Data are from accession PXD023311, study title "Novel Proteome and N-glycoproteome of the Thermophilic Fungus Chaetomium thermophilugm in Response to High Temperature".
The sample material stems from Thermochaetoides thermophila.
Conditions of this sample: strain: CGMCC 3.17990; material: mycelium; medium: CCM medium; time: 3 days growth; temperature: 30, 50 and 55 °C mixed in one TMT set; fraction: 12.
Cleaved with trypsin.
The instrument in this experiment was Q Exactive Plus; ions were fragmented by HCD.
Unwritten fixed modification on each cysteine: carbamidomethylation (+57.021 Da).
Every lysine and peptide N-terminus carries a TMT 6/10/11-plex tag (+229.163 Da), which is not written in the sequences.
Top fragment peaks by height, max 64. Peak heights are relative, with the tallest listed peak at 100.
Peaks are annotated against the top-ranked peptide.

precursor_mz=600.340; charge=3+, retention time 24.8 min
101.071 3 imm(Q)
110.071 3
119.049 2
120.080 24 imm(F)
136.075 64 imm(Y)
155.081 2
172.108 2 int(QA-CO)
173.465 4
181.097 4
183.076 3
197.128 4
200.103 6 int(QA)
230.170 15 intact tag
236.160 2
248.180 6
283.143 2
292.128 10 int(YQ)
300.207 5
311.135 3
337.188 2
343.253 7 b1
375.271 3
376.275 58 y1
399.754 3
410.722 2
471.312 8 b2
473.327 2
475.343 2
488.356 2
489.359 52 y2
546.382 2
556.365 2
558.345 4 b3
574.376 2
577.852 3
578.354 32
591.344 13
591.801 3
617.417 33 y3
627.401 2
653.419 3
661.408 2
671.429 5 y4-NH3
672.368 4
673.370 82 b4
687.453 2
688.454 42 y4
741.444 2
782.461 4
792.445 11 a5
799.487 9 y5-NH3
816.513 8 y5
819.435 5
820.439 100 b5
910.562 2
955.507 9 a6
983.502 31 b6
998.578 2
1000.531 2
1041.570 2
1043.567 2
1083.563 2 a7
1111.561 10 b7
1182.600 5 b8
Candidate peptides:
1. LQSDFYQAQLK, 0.99
PTMs: only the fixed ones | Elemental formula: C77[13C]8H133N17[15N]2O23 | Explained intensity: 80% | Backbone bonds with an ion: 10 of 10 | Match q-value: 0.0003 | Protein: Mitochondrial carrier protein rim2-like protein (CTHT_0011570, G0S0X4) | Location: 84-94 | Neutral mass: 1797.998 Da